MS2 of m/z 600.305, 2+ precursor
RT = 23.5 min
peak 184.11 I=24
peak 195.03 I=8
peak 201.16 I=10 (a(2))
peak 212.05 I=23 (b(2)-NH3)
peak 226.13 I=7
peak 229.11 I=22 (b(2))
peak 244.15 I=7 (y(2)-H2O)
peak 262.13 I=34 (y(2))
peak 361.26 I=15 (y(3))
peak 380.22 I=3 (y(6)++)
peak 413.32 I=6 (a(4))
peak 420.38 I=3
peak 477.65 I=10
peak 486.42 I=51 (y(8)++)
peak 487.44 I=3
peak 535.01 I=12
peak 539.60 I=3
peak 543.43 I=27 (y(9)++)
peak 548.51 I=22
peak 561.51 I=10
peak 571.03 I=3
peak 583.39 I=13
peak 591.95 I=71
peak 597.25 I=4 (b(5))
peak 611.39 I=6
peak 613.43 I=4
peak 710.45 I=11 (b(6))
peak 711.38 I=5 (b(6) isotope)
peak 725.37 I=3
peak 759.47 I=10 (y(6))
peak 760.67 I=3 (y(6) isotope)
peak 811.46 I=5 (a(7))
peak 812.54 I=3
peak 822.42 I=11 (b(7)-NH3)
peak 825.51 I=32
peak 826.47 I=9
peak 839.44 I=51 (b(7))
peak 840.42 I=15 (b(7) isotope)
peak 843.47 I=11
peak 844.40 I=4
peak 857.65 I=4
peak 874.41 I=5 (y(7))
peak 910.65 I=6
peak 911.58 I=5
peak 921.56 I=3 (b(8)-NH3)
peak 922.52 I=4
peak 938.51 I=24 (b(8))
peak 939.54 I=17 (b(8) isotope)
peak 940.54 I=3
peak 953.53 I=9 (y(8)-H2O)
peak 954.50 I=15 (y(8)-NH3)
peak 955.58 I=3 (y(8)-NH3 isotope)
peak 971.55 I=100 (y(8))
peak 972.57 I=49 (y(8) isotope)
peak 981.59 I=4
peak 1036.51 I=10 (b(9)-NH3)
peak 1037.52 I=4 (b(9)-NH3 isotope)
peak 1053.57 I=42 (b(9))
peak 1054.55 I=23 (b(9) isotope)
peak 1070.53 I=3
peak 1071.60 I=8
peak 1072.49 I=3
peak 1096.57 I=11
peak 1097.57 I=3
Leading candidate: NNPDRLEVDK (99%)
Calculated monoisotopic mass: 1198.5942 Da
Cleavages seen: 9 of 9
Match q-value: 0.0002
Precursor neutral mass: 1198.595 Da
Order not shown by the fragments: none

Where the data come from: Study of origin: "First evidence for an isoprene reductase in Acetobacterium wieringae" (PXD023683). Sample conditions: organism: enrichment culture (Acetobacterium wieringae and Comamonas sp.); material: cells; medium: H2/bicarbonate minimal medium; treatment: no isoprene; time: 10 days. The digestion used trypsin. Precursors were fragmented using HCD; instrument: Orbitrap Fusion Lumos. MS2 resolution: low (0.5 m/z tolerance).